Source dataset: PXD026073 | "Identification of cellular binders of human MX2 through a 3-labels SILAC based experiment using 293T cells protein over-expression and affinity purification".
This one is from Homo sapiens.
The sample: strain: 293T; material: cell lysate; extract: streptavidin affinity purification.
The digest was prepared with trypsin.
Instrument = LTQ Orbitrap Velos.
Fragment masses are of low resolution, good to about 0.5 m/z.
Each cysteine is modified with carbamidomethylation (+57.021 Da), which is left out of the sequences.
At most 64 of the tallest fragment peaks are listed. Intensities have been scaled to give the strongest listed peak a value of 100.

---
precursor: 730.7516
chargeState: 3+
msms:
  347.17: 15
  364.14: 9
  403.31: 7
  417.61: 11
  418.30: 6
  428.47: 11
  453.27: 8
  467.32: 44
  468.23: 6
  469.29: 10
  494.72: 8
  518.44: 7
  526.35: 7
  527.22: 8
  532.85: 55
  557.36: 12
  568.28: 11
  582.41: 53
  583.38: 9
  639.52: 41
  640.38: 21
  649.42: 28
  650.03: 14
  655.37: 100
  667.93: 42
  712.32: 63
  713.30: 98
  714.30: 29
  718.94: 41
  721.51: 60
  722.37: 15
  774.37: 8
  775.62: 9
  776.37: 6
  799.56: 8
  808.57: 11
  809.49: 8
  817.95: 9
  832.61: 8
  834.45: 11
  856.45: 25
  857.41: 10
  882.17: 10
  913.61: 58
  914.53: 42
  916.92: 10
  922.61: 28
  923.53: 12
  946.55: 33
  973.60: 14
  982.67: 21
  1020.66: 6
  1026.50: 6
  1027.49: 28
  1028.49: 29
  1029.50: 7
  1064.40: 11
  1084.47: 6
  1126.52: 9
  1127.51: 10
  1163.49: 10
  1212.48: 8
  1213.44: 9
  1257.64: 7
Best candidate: LLHYLGHVMVNGPTTPIPVK(+4)
ID confidence: firm, 99%
Other contenders: none found
Mods: a SILAC label on K20
Formula: C102H160[2H]4N26O25S
Mass error: -0.1 ppm
Explained intensity: 49%
Bond coverage: 13 of 19
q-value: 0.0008
Species: Homo sapiens
Measured neutral mass: 2189.233 Da
Order taken from the database: G6-H7, P13-T15, P16-I17, P18-V19
Matched peaks: 655.37 y18+++ | 913.61 y9 or b17-H2O++ | 532.85 b9++ | 582.41 b10++ | 467.32 b8++ | 667.93 b12++ | 639.52 b11++ | 922.61 b17++ | 1027.49 y10 | 856.45 y8 | 982.67 y18++ | 347.17 y3 | 973.60 y18-H2O++ | 557.36 y5 | 1064.40 b9 | 808.57 b15-H2O++ | 417.61 b7++ | 834.45 b7 | 857.41 y8 M+1 | 1163.49 b10 | 1126.52 y11 | 364.14 b3 | 832.61 y16++ | 527.22 b4 | 1257.64 y12 | 776.37 y15++ | 1020.66 b19++